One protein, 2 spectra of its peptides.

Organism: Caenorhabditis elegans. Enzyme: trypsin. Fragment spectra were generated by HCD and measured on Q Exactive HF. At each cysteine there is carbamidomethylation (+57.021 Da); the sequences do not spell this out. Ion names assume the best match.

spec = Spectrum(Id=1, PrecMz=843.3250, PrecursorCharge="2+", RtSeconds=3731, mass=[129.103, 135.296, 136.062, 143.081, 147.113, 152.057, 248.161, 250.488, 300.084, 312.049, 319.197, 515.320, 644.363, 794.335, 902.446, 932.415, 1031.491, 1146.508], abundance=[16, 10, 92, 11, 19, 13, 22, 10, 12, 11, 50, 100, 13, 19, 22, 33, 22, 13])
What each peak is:
515.320: y5
319.197: y3
902.446: y8
248.161: y2
1031.491: y9
147.113: y1
794.335: prec-H3PO4^2
129.103: y1-H2O
1146.508: y10
644.363: y6
143.081: b2
Rank 1: AAS[Phospho]DDDEEEEPVATK (very high, 99%)

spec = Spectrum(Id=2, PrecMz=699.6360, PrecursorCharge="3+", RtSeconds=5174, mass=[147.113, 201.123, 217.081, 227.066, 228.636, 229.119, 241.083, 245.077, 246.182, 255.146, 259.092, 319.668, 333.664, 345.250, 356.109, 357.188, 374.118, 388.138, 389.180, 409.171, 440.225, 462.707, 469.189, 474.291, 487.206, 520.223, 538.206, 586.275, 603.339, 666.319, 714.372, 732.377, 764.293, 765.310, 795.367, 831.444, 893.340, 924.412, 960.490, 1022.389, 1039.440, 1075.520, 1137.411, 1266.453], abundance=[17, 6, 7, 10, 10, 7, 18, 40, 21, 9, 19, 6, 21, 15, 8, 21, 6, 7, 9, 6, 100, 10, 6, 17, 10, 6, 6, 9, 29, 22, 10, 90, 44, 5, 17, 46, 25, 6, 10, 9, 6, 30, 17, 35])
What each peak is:
440.225: b4-H3PO4
732.377: y6
831.444: y7
764.293: b6
245.077: internal ED
1266.453: b10
1075.520: y9
603.339: y5
893.340: b7
666.319: b6-H3PO4
333.664: b6-H3PO4^2
357.188: b3
246.182: y2
259.092: internal EE
241.083: internal EE-H2O
1137.411: b9
474.291: y4
147.113: y1
795.367: b7-H3PO4
345.250: y3
227.066: internal ED-H2O
487.206: internal EVEE
462.707: b8-H3PO4^2
714.372: y6-H2O
960.490: y8
1022.389: b8
356.109: internal EED-H2O
217.081: internal ED-CO
388.138: internal EEE
229.119: internal EV
538.206: b4
374.118: internal EED
520.223: b9-H3PO4^2
201.123: internal EV-CO
1039.440: b9-H3PO4
924.412: b8-H3PO4
Rank 1: RAET[Phospho]PEEEDEVEEEVVK (very high, 99%)

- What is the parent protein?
  Chromo domain-containing protein (cec-5, Q19973).

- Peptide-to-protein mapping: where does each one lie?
  AASDDDEEEEPVATK (224-238), RAETPEEEDEVEEEVVK (271-287).

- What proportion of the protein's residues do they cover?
  The protein has 374 residues and they cover 32 of them (9%).